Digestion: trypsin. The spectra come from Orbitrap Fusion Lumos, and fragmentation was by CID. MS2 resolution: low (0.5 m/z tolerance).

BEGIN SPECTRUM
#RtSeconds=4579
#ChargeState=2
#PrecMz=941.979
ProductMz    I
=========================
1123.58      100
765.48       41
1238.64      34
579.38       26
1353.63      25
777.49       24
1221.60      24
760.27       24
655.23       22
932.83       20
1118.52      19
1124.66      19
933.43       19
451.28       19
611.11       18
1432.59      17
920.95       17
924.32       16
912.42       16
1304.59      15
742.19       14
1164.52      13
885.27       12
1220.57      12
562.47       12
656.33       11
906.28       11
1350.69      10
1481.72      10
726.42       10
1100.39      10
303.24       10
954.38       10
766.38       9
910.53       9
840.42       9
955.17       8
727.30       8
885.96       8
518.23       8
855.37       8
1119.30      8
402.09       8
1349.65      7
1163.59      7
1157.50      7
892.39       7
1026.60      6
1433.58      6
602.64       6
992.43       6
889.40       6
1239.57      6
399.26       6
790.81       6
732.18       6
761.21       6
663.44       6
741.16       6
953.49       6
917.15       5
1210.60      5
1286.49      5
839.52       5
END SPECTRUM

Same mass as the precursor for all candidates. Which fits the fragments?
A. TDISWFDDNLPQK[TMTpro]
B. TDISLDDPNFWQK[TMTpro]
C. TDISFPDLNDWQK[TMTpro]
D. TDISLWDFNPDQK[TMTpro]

Answer: B
Count of matched b and y ions: 5 for A, 14 for B, 8 for C and 6 for D.

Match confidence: 99%
Assigned peaks: 399.26 is b4-H2O, 451.28 is y1, 562.47 is y6(2+), 579.38 is y2, 742.19 is b7-H2O, 760.27 is b7, 761.21 is b7+i, 765.48 is y3, 766.38 is y3+i, 777.49 is y10(2+), 912.42 is y4, 932.83 is prec-H2O(2+), 953.49 is b9-H2O, 954.38 is b9-NH3, 1026.60 is y5, 1100.39 is b10-H2O, 1118.52 is b10, 1123.58 is y6, 1124.66 is y6+i, 1220.57 is y7-H2O, 1221.60 is y7-NH3, 1238.64 is y7, 1239.57 is y7+i, 1286.49 is b11-H2O, 1304.59 is b11, 1353.63 is y8, 1432.59 is b12, 1433.58 is b12+i